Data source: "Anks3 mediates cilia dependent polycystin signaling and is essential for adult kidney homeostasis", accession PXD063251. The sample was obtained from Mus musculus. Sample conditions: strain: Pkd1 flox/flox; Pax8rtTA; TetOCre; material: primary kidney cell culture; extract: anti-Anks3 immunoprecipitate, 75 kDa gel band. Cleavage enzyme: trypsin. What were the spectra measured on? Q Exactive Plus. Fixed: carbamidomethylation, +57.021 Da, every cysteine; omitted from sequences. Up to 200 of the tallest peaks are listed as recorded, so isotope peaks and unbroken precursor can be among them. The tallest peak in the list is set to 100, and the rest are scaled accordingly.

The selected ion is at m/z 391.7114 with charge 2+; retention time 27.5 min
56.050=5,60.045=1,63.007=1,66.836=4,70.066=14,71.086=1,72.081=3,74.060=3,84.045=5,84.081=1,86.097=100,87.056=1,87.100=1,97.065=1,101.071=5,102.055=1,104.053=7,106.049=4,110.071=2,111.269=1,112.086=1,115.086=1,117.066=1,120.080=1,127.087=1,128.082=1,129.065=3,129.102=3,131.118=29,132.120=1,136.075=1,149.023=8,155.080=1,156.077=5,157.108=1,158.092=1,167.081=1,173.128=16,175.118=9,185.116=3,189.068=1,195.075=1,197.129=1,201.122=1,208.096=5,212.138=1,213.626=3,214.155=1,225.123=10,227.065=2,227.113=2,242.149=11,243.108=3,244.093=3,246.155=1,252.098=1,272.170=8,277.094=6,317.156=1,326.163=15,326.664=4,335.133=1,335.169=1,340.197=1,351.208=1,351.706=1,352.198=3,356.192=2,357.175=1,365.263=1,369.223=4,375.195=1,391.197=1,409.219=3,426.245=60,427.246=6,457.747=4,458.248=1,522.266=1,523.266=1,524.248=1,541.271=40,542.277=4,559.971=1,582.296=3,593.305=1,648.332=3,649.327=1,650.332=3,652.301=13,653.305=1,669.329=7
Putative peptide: LQDGPPR
Assignment confidence: very high
Competing matches: none in contention
PTMs: none
Calculated monoisotopic mass: 781.4083 Da
Share of listed intensity explained: 68%
Source protein: Smoothelin (Smtn, Q921U8)
Position in protein: 346-352
Neutral mass: 781.408 Da
Peak annotations:
y1: 175.118
y2: 272.170
y3: 369.223
y4: 426.245
y4++: 213.626
y5: 541.271
y6: 669.329
y6++: 335.169
b2: 242.149
b3: 357.175
y1-H2O: 157.108
y1-NH3: 158.092
y3-NH3: 352.198
y4-NH3: 409.219
y5-NH3: 524.248
y6-NH3: 652.301
y6-H2O++: 326.163
b2-NH3: 225.123
a2: 214.155
int. GP-CO: 127.087
int. GP: 155.080
int. QD: 244.093
immonium P: 70.066
immonium Q-NH3: 84.045
immonium L/I: 86.097
immonium Q: 101.071
immonium R-NH3: 112.086
immonium L/I M+1: 87.100
y6-H2O++ M+1: 326.664
y4 M+1: 427.246
y5 M+1: 542.277
y6-NH3 M+1: 653.305